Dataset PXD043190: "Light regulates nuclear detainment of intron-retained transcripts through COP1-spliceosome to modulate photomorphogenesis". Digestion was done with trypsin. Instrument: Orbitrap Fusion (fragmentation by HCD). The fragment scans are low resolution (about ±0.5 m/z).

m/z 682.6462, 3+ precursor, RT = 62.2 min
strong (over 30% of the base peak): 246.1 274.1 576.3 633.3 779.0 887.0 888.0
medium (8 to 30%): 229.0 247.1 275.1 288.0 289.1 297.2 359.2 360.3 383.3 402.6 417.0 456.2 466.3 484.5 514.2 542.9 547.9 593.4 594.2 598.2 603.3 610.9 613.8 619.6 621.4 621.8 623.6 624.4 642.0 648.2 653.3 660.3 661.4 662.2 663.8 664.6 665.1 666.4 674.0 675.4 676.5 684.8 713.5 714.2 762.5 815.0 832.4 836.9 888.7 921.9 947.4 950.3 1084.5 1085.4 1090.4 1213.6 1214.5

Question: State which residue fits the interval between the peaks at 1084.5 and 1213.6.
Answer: The step is 129.1; glutamate (E) has residue mass 129.0 and matches it.

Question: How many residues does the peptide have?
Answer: Number of residues: 18.

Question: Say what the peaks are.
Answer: 359.2 y3 +ALR, 603.3 y5 +ED, 660.3 y6 +G, 832.4 y8 +AT, 947.4 y9 +D, 1084.5 y10 +H, 542.9 y10^2+, 1213.6 y11 +E, 663.8 y12^2+ +L, 779.0 y14^2+ +MV, 887.0 y16^2+ +TD, 274.1 b2 +SW, 621.4 b5 +TDM, 456.2 y4-18, 246.1 a2, 713.5 y13^2+ or b13-18^2+, 1085.4 y10 iso1

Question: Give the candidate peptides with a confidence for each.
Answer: {"SWTDMVLEHDATGEDALR": "confident"}

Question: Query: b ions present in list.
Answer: b2 and b5.

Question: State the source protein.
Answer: Protein root UVB sensitive 2, chloroplastic (RUS2, Q9SJX7), residues 355 to 372; it is shared, with other genes numbering 3.

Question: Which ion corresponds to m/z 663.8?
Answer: It is y12^2+ at m/z 663.8: the last 12 residues (LEHDATGEDALR), charge 2+.

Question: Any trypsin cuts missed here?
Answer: No site was missed.